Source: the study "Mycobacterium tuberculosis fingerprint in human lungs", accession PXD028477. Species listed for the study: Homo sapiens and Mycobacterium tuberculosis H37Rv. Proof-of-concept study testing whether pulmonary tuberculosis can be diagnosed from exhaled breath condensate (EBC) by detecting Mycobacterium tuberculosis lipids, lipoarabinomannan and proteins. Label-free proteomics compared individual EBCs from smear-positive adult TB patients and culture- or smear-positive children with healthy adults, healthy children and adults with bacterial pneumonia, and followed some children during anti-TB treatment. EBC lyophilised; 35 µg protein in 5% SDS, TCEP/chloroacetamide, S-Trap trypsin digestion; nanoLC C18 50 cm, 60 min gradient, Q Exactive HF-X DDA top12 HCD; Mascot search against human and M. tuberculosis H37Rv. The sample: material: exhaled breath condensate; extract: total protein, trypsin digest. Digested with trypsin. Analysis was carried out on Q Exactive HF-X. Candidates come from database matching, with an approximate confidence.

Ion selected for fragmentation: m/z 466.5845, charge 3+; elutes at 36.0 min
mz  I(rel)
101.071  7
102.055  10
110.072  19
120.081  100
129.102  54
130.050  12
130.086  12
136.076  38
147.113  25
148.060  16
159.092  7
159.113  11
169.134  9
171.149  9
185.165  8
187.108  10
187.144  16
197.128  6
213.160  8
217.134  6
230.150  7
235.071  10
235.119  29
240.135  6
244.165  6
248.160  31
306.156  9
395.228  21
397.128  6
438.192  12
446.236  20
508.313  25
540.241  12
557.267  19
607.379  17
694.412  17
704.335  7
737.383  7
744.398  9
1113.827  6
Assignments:
y_1	147.113
y_2	248.160
y_3	395.228
y_4	508.313
y_5	607.379
y_6	694.412
b_5	557.267
b_6	704.335
y_1-18	129.102
y_1-17	130.086
y_2-18	230.150
b_2-17	240.135
b_2-18^2+	120.081
b_5-17	540.241
SV-28 internal	159.113
VL-28 internal	185.165
SV internal	187.108
VL internal	213.160
Imm-Q	101.071
Sequences that fit:
- KQDGQFSVLFTK | 99%
Modified residues: none
Monoisotopic mass: 1396.7351 Da
Neutral mass: 1396.732 Da